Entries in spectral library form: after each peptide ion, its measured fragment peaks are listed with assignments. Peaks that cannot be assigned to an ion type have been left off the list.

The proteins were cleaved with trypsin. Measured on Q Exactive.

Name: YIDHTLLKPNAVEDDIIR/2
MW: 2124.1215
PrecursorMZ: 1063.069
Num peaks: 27
175.119 36 y1
239.114 29 int. HT
253.093 34 int. DH
401.287 66 y3
467.226 25 int. IDHT
501.246 36 a4
516.315 105 y4
529.242 45 b4
612.279 63 b5-H2O
630.289 121 b5
631.342 52 y5
715.375 31 a6
725.362 116 b6-H2O
743.374 154 b6
838.450 64 b7-H2O
856.457 154 b7
930.491 34 y8
984.551 53 b8
1124.554 24 y10-NH3
1141.586 999 y10
1269.679 353 y11
1382.766 325 y12
1495.852 248 y13
1596.891 96 y14
1715.946 57 y15-H2O
1733.954 117 y15
2125.134 542 precursor
Confidence: high, 99%

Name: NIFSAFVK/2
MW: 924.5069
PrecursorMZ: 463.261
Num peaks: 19
72.082 167 imm(V)
84.082 102 imm(K-NH3)
86.097 756 imm(L/I)
87.056 47 a1
120.081 312 imm(F)
129.103 141 y1-H2O
130.087 105 y1-NH3
147.113 161 y1
200.140 999 a2
228.134 89 b2
246.182 164 y2
288.134 227 int. FSA-H2O
306.145 326 int. FSA
393.251 123 y3
405.213 58 int. SAFV
453.214 135 int. FSAF
551.319 299 y5
680.378 37 y6-H2O
698.388 656 y6
Confidence: high, 99%